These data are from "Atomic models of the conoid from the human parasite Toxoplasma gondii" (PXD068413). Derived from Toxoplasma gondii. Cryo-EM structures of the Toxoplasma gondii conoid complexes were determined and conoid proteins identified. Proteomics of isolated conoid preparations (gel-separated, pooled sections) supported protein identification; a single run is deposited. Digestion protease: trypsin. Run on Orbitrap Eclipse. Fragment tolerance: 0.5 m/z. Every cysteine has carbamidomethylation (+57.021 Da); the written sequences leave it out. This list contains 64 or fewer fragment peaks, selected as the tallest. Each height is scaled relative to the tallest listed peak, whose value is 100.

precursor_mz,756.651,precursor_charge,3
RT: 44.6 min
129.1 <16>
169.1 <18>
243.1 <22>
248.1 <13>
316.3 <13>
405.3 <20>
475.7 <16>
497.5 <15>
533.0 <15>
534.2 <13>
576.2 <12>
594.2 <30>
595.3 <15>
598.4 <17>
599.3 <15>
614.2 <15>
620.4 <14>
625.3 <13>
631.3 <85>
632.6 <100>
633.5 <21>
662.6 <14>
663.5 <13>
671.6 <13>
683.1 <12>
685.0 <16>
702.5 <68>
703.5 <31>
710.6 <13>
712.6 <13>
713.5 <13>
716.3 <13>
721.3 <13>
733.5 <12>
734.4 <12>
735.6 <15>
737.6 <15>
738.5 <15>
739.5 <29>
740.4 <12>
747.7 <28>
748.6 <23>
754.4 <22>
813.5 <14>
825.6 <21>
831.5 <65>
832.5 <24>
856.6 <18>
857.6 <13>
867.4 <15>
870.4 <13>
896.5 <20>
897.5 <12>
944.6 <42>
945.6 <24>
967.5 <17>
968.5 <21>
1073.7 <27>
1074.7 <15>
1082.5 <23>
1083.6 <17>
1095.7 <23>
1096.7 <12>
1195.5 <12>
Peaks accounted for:
405.3 y_4
631.3 y_6
316.3 y_6(2+)
702.5 y_7
831.5 y_8
944.6 y_9
1073.7 y_10
248.1 b_2
867.4 b_8
968.5 b_9
1082.5 b_10
1195.5 b_11
598.4 b_11(2+)
129.1 y_1-H2O
813.5 y_8-H2O
576.2 b_5-H2O
533.0 b_10-H2O(2+)
710.6 b_13-H2O(2+)
594.2 b_5 or y_11(2+)
703.5 y_7 iso1
832.5 y_8 iso1
945.6 y_9 iso1
1074.7 y_10 iso1
1083.6 b_10 iso1
Suggested sequence: SCCGESADTNLEIEAPENGSK
Conf.: near certain, 99%
Modifications: only the fixed ones; Bond coverage: 10 of 20; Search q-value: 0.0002; Precursor neutral mass: 2266.931 Da